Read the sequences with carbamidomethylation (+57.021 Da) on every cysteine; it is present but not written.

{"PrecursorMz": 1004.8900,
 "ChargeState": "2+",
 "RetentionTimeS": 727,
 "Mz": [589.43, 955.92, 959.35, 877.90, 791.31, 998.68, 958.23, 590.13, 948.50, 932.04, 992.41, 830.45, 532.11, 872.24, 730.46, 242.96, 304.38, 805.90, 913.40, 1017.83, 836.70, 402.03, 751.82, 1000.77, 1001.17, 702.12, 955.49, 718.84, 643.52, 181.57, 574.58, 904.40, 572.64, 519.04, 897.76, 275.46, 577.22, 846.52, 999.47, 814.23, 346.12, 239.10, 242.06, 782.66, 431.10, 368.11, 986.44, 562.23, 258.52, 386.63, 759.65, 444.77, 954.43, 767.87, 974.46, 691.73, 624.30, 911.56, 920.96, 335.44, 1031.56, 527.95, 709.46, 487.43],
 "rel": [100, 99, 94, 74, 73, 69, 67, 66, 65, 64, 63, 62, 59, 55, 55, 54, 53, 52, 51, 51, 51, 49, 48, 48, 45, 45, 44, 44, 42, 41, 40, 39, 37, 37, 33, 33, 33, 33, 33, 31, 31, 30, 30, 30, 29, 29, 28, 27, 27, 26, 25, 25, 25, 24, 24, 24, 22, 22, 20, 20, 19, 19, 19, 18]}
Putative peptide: KEEGEEEGEGEDEEEER
Assignment confidence: near certain, 99%
Monoisotopic mass: 2007.7665 Da; Cleavages seen: 5 of 16; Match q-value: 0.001; From protein: Cullin-7 (Cul7, Q8VE73); Species: Mus musculus; Stretches of unproven order: K1-E5, E6-G8, G10-E13, E16-R17
Fragment assignments:
ion	m/z
y8	992.41
y2	304.38
y12++	718.84
y4	562.23
b8++	444.77
y8-H2O	974.46

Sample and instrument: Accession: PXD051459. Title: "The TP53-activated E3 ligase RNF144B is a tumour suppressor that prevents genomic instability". The specimen is from Mus musculus. Conditions of this sample: material: oncogene-expressing (E1A, HRas G12V) mouse embryonic fibroblasts; genotype: Rnf144b knockdown (shRNA); medium: DMEM with 10% FBS. Proteins were digested with trypsin. How were the spectra acquired? On Orbitrap Eclipse, using HCD. The fragment scans are low resolution (about ±0.5 m/z).